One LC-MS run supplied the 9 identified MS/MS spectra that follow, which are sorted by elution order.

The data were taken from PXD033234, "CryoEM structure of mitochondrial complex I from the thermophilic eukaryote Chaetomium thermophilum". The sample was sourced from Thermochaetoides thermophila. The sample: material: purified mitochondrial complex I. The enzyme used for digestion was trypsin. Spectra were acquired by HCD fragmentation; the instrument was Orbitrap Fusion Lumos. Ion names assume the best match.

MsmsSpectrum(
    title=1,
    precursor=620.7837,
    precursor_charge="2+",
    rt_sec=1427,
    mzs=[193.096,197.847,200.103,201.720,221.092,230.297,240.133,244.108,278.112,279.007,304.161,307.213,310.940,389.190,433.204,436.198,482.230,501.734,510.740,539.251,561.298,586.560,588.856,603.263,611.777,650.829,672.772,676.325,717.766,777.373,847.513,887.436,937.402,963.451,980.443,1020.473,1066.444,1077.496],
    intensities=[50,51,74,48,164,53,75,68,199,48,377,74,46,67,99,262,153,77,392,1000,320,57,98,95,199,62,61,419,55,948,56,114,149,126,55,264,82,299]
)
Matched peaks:
304.161	y2
433.204	y3
561.298	y4
676.325	y5
777.373	y6
389.190	y6++
963.451	y7
482.230	y7++
1020.473	y8
510.740	y8++
1077.496	y9
539.251	y9++
221.092	b2
278.112	b3
937.402	b8
1066.444	b9
501.734	y8-H2O++
193.096	a2
611.777	prec-H2O++
244.108	internal-GW
Candidate: YGGWTDKEER
ID confidence: very strong
Molecular formula: C54H77N15O19
Species: Chaetomium thermophilum

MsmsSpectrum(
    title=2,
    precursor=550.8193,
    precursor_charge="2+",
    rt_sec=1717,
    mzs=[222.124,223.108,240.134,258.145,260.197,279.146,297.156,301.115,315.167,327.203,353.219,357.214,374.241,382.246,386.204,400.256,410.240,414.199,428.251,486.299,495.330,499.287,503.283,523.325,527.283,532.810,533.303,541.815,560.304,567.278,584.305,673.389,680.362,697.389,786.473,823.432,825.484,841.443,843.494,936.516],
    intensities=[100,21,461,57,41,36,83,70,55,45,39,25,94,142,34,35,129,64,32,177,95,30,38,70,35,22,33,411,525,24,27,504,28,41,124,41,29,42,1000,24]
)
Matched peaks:
260.197	y2
374.241	y3
503.283	y4
560.304	y5
673.389	y6
786.473	y7
843.494	y8
486.299	y9++
258.145	b2
315.167	b3
428.251	b4
841.443	b8
357.214	y3-NH3
825.484	y8-H2O
240.134	b2-H2O
297.156	b3-H2O
410.240	b4-H2O
523.325	b5-H2O
823.432	b8-H2O
936.516	b9-H2O
400.256	a4
541.815	prec-H2O++
301.115	internal-GEN
414.199	internal-LGEN
Candidate: EKGLLGENIK
ID confidence: very strong
Molecular formula: C48H85N13O16
Species: Chaetomium thermophilum

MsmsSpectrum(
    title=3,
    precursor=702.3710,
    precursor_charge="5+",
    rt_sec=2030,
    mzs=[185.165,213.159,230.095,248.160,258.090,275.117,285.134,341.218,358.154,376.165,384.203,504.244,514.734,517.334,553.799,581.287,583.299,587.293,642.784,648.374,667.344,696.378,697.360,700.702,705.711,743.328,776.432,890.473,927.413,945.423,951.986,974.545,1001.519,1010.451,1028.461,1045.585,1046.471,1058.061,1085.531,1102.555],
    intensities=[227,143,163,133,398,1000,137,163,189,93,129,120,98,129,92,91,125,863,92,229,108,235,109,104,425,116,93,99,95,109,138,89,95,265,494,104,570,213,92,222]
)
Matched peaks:
248.160	y2
517.334	y5
648.374	y6
776.432	y8
890.473	y9
1102.555	y11
697.360	y14++
213.159	b2
341.218	b3
1001.519	b19++
1058.061	b20++
705.711	b20+++
1085.531	y11-NH3
185.165	a2
504.244	internal-PPPPD
Candidate: VLQITHGTAEEERPKPASGIPPPPDNGAMAVVTK
ID confidence: strong
Molecular formula: C153H251N43O49S
Species: Chaetomium thermophilum

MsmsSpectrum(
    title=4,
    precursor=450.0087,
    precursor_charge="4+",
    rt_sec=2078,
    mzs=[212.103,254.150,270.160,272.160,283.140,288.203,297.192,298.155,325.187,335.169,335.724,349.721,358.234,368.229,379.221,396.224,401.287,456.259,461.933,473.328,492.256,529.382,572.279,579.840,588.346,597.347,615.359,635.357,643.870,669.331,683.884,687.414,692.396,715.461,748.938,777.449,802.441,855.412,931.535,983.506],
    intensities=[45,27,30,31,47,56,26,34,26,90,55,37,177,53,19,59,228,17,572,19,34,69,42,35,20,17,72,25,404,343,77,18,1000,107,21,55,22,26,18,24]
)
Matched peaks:
288.203	y2
401.287	y3
529.382	y4
715.461	y5
358.234	y5++
931.535	y7
579.840	y9++
615.359	y10++
643.870	y11++
692.396	y12++
461.933	y12+++
748.938	y13++
777.449	y14++
349.721	y5-NH3++
635.357	y11-NH3++
683.884	y12-NH3++
283.140	b4-H2O
396.224	b5-H2O
254.150	internal-TGL-H2O
272.160	internal-TGL
325.187	internal-GLPG
Candidate: AATGLPGAARTDWKIIR
ID confidence: very strong
Molecular formula: C80H133N25O22
Species: Chaetomium thermophilum

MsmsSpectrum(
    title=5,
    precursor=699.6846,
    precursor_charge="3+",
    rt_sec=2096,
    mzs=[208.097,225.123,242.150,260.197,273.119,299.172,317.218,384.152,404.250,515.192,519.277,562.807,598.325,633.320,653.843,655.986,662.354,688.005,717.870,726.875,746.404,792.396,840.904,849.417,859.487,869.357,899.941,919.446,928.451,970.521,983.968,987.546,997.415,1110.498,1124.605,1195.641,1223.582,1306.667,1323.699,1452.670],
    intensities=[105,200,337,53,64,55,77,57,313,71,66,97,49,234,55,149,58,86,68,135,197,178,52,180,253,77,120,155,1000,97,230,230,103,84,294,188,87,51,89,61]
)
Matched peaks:
260.197	y2
317.218	y3
404.250	y4
519.277	y5
633.320	y6
746.404	y7
859.487	y8
987.546	y9
1124.605	y10
562.807	y10++
1195.641	y11
598.325	y11++
1323.699	y12
662.354	y12++
726.875	y13++
792.396	y14++
849.417	y15++
899.941	y16++
928.451	y17++
242.150	b2
299.172	b3
1110.498	b10
970.521	y9-NH3
1306.667	y12-NH3
653.843	y12-NH3++
717.870	y13-H2O++
840.904	y15-NH3++
983.968	y18-NH3++
225.123	b2-NH3
273.119	internal-GTN
Candidate: LQGTNMEQAHQLINDSGLK
ID confidence: very strong
Molecular formula: C87H145N27O31S
Species: Chaetomium thermophilum

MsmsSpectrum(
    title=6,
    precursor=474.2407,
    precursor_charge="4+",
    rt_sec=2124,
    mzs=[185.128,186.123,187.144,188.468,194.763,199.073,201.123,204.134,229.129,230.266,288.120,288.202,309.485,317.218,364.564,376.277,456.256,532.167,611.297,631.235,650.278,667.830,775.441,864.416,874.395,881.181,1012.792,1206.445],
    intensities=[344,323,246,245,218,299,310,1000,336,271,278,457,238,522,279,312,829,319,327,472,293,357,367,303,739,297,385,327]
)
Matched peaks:
775.441	y7
611.297	y11++
667.830	y12++
185.128	b2
Candidate: ALVEM[Oxidation]LADEMGDKTAKR
ID confidence: strong
Molecular formula: C78H136N22O28S2
Species: Chaetomium thermophilum

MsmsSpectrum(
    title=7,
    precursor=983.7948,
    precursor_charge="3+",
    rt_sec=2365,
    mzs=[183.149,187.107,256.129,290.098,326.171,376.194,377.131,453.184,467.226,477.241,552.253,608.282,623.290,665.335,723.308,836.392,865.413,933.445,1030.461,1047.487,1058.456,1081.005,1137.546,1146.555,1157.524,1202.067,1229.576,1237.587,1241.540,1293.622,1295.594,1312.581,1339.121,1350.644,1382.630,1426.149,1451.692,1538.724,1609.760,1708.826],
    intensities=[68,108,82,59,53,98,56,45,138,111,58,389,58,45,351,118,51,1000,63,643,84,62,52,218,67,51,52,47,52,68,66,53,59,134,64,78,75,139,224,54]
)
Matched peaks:
376.194	y4
477.241	y5
608.282	y6
723.308	y7
836.392	y8
933.445	y9
467.226	y9++
1047.487	y10
1146.555	y11
1293.622	y12
1350.644	y13
1451.692	y14
1538.724	y15
1609.760	y16
1708.826	y17
1081.005	y21++
1137.546	y22++
1202.067	y23++
1237.587	y24++
187.107	b2
1241.540	b12
1030.461	y10-NH3
256.129	b3-H2O
290.098	internal-SSD
326.171	internal-PID
377.131	internal-SSSD
453.184	internal-SNNH
Candidate: VSSSDAELSNNHVASTGFVNPIDMTGGSR
ID confidence: very strong
Molecular formula: C121H193N37O47S
Species: Chaetomium thermophilum

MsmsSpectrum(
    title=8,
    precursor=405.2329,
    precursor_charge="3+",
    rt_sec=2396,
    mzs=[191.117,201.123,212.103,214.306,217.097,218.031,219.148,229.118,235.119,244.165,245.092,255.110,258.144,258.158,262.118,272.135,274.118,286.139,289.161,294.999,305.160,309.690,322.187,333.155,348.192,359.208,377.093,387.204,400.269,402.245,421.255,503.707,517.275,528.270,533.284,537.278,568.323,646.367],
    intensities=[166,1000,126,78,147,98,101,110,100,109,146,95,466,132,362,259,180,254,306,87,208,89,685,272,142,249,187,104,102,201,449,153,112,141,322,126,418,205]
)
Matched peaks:
421.255	y3
568.323	y4
322.187	b3
533.284	b5
646.367	b6
305.160	y2-NH3
Candidate: ALHPNIFVFR
ID confidence: strong
Molecular formula: C59H88N16O12
Species: Chaetomium thermophilum

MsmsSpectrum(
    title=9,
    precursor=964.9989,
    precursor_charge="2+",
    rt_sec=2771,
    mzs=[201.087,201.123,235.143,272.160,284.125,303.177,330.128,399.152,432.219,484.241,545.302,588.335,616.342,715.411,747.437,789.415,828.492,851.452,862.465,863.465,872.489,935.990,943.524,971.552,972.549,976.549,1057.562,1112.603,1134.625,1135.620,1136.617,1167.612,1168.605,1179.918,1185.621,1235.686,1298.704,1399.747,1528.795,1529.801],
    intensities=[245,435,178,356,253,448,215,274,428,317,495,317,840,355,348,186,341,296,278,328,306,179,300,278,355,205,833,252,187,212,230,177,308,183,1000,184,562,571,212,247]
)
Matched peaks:
303.177	y2
432.219	y3
545.302	y4
616.342	y5
715.411	y6
828.492	y7
943.524	y8
1057.562	y9
1185.621	y10
1298.704	y11
1399.747	y12
1528.795	y13
201.123	b2
272.160	b3
1167.612	y10-H2O
201.087	internal-AE
330.128	internal-AEE
1529.801	y13 isotope
Candidate: SIAEETLQNDLVALEQR
ID confidence: very strong
Molecular formula: C81H137N23O31
Species: Chaetomium thermophilum